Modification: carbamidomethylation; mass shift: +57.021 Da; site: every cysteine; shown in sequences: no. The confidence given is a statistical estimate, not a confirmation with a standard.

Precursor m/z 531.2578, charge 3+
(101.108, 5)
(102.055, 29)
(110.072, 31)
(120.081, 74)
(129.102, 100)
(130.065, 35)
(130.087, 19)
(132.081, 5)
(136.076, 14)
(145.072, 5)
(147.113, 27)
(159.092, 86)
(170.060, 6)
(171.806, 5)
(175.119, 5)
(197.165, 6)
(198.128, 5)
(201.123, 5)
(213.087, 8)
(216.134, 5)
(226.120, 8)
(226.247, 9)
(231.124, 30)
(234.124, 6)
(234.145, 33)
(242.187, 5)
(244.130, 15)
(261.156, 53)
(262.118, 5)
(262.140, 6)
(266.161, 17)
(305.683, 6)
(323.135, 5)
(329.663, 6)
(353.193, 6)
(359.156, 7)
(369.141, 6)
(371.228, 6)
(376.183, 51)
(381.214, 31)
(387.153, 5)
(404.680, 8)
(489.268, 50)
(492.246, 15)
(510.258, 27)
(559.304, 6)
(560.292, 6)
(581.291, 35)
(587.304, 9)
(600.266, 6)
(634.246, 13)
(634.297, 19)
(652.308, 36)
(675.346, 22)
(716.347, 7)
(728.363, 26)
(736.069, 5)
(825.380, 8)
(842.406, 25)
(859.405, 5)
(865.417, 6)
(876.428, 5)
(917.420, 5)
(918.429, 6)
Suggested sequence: KIESEESNWIDNK (firm)
PTMs: none
Formula: C68H106N18O26
Theoretical neutral mass: 1590.7526 Da
Error: -0.6 ppm
Matched intensity: 45%
Cleavages seen: 9 of 12
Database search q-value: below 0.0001
From protein: Phosphatidylinositol 4-kinase type 2-beta (Pi4k2b, Q8CBQ5)
Location: 310-322
Precursor neutral mass: 1590.752 Da
Residues the ladder does not order: K1-I2, S4-E5, S7-N8
Identified fragments: 147.113 (y1), 261.156 (y2), 376.183 (y3), 489.268 (y4), 675.346 (y5), 876.428 (y7), 242.187 (b2), 371.228 (b3), 587.304 (b5), 716.347 (b6), 917.420 (b8), 129.102 (y1-H2O), 130.087 (y1-NH3), 244.130 (y2-NH3), 359.156 (y3-NH3), 329.663 (y5-NH3++), 101.108 (a1), 102.055 (Imm-E), 159.092 (Imm-W), 918.429 (b8 iso1)

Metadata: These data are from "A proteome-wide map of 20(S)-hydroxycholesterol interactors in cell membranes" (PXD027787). Sample: Mus musculus. Proteins were proteolysed with trypsin. Tandem mass spectra were obtained by HCD.